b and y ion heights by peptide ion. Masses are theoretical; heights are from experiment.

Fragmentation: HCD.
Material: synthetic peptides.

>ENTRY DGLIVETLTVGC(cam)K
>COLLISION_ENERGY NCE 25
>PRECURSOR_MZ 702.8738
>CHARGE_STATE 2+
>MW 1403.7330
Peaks
147.113 <2>[y1] 173.056 <2>[b2] 286.140 <96>[b3] 307.143 <4>[y2]
364.165 <18>[y3] 399.224 <42>[b4] 463.233 <8>[y4] 498.292 <13>[b5]
503.766 <1>[y9^2] 560.308 <5>[y10^2] 564.281 <16>[y5] 627.335 <4>[b6]
677.365 <10>[y6] 728.383 <3>[b7] 778.413 <23>[y7] 841.467 <2>[b8]
907.455 <61>[y8] 942.514 <1>[b9] 1006.524 <100>[y9] 1119.608 <27>[y10]

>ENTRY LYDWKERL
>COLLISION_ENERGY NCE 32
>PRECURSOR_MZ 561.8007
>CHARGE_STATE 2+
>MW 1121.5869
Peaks
132.102 <2>[y1] 277.155 <13>[b2] 288.203 <8>[y2] 366.214 <21>[y5^2]
392.182 <14>[b3] 417.246 <15>[y3] 423.727 <19>[y6^2] 496.253 <4>[b7^2]
505.259 <42>[y7^2] 545.341 <29>[y4] 731.420 <51>[y5] 846.447 <100>[y6]
991.500 <3>[b7] 1009.510 <25>[y7]

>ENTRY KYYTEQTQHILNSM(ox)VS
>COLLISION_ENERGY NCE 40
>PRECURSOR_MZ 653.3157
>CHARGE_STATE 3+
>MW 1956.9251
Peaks
106.050 <31>[y1] 205.118 <33>[y2] 292.166 <18>[b2] 455.229 <15>[b3]
457.716 <5>[b7^2] 556.277 <8>[b4] 590.275 <100>[b9^2] 646.817 <38>[b10^2]
685.319 <13>[b5] 703.359 <18>[b11^2] 760.381 <18>[b12^2] 813.378 <10>[b6]
914.425 <8>[b7] 1042.484 <44>[b8] 1179.543 <15>[b9]

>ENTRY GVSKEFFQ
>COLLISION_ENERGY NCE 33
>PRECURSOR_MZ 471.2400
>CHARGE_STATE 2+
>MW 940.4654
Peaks
147.076 <100>[y1] 157.097 <38>[b2] 294.145 <23>[y2] 501.267 <17>[b5]
648.335 <47>[b6] 785.383 <61>[y6] 795.404 <16>[b7]

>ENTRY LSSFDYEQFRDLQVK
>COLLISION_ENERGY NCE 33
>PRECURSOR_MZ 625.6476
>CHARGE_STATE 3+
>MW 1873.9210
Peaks
147.113 <50>[y1] 201.123 <50>[b2] 246.181 <46>[y2] 288.155 <2>[b3]
374.240 <9>[y3] 453.264 <2>[y7^2] 487.324 <26>[y4] 517.293 <12>[y8^2]
581.814 <17>[y9^2] 602.351 <4>[y5] 637.296 <3>[b10^2] 663.346 <73>[y10^2]
694.810 <2>[b11^2] 720.859 <82>[y11^2] 758.452 <8>[y6] 794.394 <46>[y12^2]
837.910 <100>[y13^2] 881.426 <89>[y14^2] 905.520 <11>[y7] 1033.579 <12>[y8]
1162.621 <13>[y9] 1273.585 <1>[b10] 1325.685 <7>[y10] 1388.612 <5>[b11]
1440.712 <8>[y11] 1501.696 <2>[b12]

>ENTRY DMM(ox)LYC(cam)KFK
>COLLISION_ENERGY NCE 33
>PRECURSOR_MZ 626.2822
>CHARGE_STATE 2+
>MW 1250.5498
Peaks
147.113 <36>[y1] 247.075 <51>[b2] 294.181 <41>[y2] 373.189 <4>[y5^2]
394.110 <88>[b3] 422.276 <24>[y3] 429.731 <5>[y6^2] 503.248 <52>[y7^2]
507.194 <17>[b4] 568.769 <32>[y8^2] 582.307 <58>[y4] 670.258 <6>[b5]
745.370 <100>[y5] 830.288 <4>[b6] 858.454 <80>[y6] 1005.490 <31>[y7]
1105.452 <4>[b8]

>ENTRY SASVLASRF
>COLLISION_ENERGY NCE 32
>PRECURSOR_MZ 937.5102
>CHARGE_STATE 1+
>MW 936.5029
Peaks
159.076 <19>[b2] 246.108 <52>[b3] 345.177 <81>[b4] 458.261 <57>[b5]
529.298 <33>[b6] 772.431 <100>[b8]

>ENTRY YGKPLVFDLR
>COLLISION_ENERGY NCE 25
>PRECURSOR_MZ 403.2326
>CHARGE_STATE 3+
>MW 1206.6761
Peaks
175.119 <7>[y1] 221.092 <2>[b2] 275.653 <17>[y4^2] 280.166 <3>[b5^2]
288.203 <37>[y2] 325.187 <1>[y5^2] 329.700 <3>[b6^2] 349.187 <3>[b3]
403.230 <58>[y3] 430.255 <23>[y7^2] 494.303 <2>[y8^2] 522.814 <14>[y9^2]
550.298 <100>[y4] 559.324 <35>[b5] 649.367 <14>[y5] 658.392 <18>[b6]
762.451 <2>[y6] 859.504 <14>[y7]

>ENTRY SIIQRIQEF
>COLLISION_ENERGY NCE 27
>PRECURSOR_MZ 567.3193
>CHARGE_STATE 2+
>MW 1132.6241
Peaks
166.086 <44>[y1] 201.123 <100>[b2] 295.129 <15>[y2] 314.207 <16>[b3]
410.719 <1>[y6^2] 420.259 <5>[b7^2] 423.187 <8>[y3] 442.266 <2>[b4]
467.261 <47>[y7^2] 484.780 <10>[b8^2] 536.271 <2>[y4] 598.367 <16>[b5]
692.373 <23>[y5] 711.451 <21>[b6] 820.431 <52>[y6] 839.510 <37>[b7]
933.515 <90>[y7] 968.552 <13>[b8]

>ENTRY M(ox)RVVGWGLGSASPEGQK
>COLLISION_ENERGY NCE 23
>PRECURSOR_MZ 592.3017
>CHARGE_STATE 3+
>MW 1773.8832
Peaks
147.113 <10>[y1] 279.648 <5>[y5^2] 323.164 <3>[y6^2] 332.193 <5>[y3]
373.194 <7>[b6^2] 401.705 <32>[b7^2] 402.198 <14>[y8^2] 430.709 <11>[y9^2]
458.247 <25>[b8^2] 486.758 <25>[b9^2] 487.251 <23>[y10^2] 502.281 <10>[b4]
530.274 <16>[b10^2] 558.288 <38>[y5] 559.302 <16>[b5] 565.792 <3>[b11^2]
608.801 <1>[y12^2] 609.308 <7>[b12^2] 645.320 <53>[y6] 716.357 <33>[y7]
745.381 <26>[b6] 802.403 <92>[b7] 803.389 <66>[y8] 814.896 <3>[b16^2]
860.411 <100>[y9] 915.487 <26>[b8] 972.508 <10>[b9] 973.495 <8>[y10]
1030.516 <7>[y11] 1059.540 <3>[b10]

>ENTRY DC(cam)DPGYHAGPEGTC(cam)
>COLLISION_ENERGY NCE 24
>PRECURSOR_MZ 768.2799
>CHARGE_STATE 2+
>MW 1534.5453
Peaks
179.048 <65>[y1] 276.065 <43>[b2] 280.096 <21>[y2] 337.118 <22>[y3]
391.092 <74>[b3] 466.160 <1>[y4] 488.145 <3>[b4] 545.166 <3>[b5]
563.213 <14>[y5] 573.238 <64>[y11^2] 600.225 <2>[b11^2] 620.234 <10>[y6]
628.735 <3>[b12^2] 630.751 <14>[y12^2] 679.259 <24>[b13^2] 691.272 <6>[y7]
708.229 <7>[b6] 710.766 <7>[y13^2] 828.331 <13>[y8] 845.288 <7>[b7]
916.325 <9>[b8] 973.347 <14>[b9] 991.394 <5>[y9] 1048.415 <12>[y10]
1145.468 <100>[y11] 1199.442 <25>[b11] 1256.464 <13>[b12] 1260.495 <31>[y12]
1357.511 <21>[b13]